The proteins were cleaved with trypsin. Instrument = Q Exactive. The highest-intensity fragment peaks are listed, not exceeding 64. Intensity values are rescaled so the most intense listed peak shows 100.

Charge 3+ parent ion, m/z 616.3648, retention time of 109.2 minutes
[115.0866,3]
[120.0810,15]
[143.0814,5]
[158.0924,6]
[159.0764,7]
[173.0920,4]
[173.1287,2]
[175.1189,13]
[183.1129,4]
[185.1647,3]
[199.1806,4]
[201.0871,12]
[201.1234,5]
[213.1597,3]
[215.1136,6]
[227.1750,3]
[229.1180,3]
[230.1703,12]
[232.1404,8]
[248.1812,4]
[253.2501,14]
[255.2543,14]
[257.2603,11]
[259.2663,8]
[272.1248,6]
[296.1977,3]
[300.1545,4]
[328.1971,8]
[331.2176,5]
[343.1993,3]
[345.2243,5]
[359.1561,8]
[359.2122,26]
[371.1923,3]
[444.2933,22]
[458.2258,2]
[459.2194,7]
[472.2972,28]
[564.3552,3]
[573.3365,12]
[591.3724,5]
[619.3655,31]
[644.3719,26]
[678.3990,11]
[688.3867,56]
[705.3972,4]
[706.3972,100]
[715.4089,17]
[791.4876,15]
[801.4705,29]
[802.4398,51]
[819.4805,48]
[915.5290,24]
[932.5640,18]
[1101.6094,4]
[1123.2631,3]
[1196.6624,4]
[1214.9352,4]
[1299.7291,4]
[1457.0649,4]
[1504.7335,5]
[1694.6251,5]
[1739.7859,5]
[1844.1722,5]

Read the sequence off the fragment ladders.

The 3+ precursor at m/z 616.3648 corresponds to a neutral mass of 1846.073 Da.

For the y series, read from the C-terminus and start from water plus a proton (19.018):
y1 175.1189: +156.1011 = R
y2 232.1404: +57.0215 = G
y3 345.2243: +113.0839 = L/I
y4 444.2933: +99.0690 = V
y5 573.3365: +129.0432 = E
y6 644.3719: +71.0354 = A
y7 715.4089: +71.0370 = A
y8 802.4398: +87.0309 = S
y9 915.5290: +113.0892 = L/I
Gap between the last y ion and the whole peptide (MH+): 931.55 = an unread stretch

The b series is read from the N-terminus and starts from a proton (1.007):
b1 359.2122: +358.2049 = E with the terminal +229.16
b2 472.2972: +113.0850 = L/I
b3 619.3655: +147.0683 = F
b4 706.3972: +87.0317 = S
b5 819.4805: +113.0833 = L/I
b6 932.5640: +113.0835 = L/I

Peptide matched to the spectrum: (+229.16)-EIFSIIISAAEVLGR, computed mass 1846.077 Da. These steps cannot tell L from I.

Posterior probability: 0.99
Fragment ions: internal AA-CO 115.0866, F immonium 120.0810, internal AA 143.0814, y1-NH3+ 158.0924, internal SA 159.0764, internal AE-CO 173.0920, internal SI-CO 173.1287, y1+ 175.1189, internal SI-H2O 183.1129, internal VL-CO 185.1647, internal II-CO 199.1806, internal AE 201.0871, internal SI 201.1234, internal VL 213.1597, y2-NH3+ 215.1136, internal II 227.1750, internal EV 229.1180, intact tag 230.1703, y2+ 232.1404, internal AAE 272.1248, internal AEV 300.1545, y3-NH3+ 328.1971, a1+ 331.2176, internal ISAA 343.1993, y3+ 345.2243, internal SAAE 359.1561, b1+ 359.2122, internal AAEV 371.1923, y4+ 444.2933, b2+ 472.2972, y5+ 573.3365, a3+ 591.3724, b3+ 619.3655, y6+ 644.3719, a4+ 678.3990, b4-H2O+ 688.3867, b4+ 706.3972, y7+ 715.4089, a5+ 791.4876, b5-H2O+ 801.4705, y8+ 802.4398, b5+ 819.4805, y9+ 915.5290, b6+ 932.5640